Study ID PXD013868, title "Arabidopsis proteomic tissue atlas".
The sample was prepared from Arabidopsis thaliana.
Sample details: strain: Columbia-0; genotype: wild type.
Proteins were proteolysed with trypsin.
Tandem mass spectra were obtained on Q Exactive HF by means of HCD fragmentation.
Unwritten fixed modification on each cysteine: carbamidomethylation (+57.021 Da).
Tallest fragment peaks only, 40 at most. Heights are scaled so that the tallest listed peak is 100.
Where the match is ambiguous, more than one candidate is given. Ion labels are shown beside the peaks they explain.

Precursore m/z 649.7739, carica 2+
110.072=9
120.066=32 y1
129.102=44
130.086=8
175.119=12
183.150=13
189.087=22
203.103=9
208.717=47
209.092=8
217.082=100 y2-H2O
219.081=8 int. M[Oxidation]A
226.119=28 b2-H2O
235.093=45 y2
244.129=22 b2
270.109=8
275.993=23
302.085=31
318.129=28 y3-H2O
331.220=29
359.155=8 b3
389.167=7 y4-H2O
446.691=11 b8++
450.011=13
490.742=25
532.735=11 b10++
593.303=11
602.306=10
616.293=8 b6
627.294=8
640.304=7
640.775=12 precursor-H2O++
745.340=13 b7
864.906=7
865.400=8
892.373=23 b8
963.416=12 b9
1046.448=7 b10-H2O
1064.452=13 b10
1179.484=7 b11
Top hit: DKDGSLEM[Oxidation]ATDT
Chance of being right: 0.99
Formula: C50H83N13O25S
Calculated monoisotopic mass: 1297.5344 Da
Intensity explained: 53%
Bonds covered: 8 of 11
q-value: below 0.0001
Precursor neutral mass: 1297.533 Da